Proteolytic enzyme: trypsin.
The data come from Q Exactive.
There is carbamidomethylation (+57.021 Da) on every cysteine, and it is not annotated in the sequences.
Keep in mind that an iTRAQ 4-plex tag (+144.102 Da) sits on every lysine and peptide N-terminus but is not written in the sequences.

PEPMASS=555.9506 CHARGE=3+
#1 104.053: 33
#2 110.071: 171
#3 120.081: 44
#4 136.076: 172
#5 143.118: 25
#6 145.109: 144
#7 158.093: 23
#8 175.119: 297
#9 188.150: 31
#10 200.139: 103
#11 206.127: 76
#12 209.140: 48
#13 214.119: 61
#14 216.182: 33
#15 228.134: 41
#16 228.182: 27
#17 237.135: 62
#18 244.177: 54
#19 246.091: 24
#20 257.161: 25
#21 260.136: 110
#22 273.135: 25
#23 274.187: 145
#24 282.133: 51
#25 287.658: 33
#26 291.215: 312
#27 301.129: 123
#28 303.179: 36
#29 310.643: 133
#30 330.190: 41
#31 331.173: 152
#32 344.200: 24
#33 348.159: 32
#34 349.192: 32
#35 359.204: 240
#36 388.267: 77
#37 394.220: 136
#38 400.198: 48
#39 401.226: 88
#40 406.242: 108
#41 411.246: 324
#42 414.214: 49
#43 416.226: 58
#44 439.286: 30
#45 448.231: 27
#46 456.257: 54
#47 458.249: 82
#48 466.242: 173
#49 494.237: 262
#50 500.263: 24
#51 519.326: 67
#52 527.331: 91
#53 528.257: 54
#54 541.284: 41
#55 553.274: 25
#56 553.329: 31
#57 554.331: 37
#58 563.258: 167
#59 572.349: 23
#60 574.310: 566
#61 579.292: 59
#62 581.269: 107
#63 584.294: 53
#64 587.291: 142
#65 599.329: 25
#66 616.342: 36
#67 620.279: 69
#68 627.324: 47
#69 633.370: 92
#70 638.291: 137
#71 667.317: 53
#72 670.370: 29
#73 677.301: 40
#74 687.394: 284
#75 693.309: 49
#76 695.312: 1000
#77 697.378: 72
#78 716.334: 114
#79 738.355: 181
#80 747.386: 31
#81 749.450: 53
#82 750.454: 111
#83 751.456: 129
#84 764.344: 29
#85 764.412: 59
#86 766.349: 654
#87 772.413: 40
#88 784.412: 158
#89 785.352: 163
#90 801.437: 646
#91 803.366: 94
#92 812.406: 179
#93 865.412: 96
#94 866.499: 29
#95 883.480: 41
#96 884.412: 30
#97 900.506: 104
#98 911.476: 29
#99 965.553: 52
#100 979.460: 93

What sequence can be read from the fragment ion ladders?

A precursor at m/z 555.9506 with charge 3+ means a neutral mass of 1664.830 Da.

y fragments, read from the C-terminus, starting with one water and one proton (19.018):
y1 175.119: +156.101 = R
y2 274.187: +99.068 = V
y3 411.246: +137.059 = H
y4 574.310: +163.064 = Y
y5 687.394: +113.084 = L/I
y6 801.437: +114.043 = N
y7 900.506: +99.069 = V
What is left from the last y ion to MH+: 765.33 = unidentified residues

Beginning at a proton (1.007), read the b ions from the N-terminus:
b1 260.136: +259.129 = D with the terminal +144.10
b2 331.173: +71.037 = A
b3 494.237: +163.064 = Y
b4 581.269: +87.032 = S
b5 638.291: +57.022 = G
b6 695.312: +57.021 = G
b7 766.349: +71.037 = A
b8 865.412: +99.063 = V
b9 979.460: +114.048 = N

Match = DAYSGGAVNLYHVR, mass (calc.) = 1664.839 Da. Note that the steps do not separate L from I.

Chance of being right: 0.99
Fragment matches:
ion	m/z
imm. H	110.071
imm. Y	136.076
whole tag	145.109
y1-NH3	158.093
y1	175.119
int NL-CO	200.139
y3²⁺	206.127
int HV-CO	209.140
int VN	214.119
int NL	228.134
int HV	237.135
y2-NH3	257.161
b1	260.136
int YH-CO	273.135
y2	274.187
y4²⁺	287.658
int YH	301.129
a2	303.179
b2	331.173
y5²⁺	344.200
y3-NH3	394.220
int YHV	400.198
y6²⁺	401.226
y3	411.246
int LYH	414.214
a3	466.242
b3	494.237
int NLYH	528.257
a4	553.274
b4-H2O	563.258
y4	574.310
b4	581.269
b5-H2O	620.279
b5	638.291
a6	667.317
y5-NH3	670.370
b6-H2O	677.301
y5	687.394
b6	695.312
a7	738.355
b7	766.349
y6-NH3	784.412
y6	801.437
b8	865.412
y7-NH3	883.480
y7	900.506
b9	979.460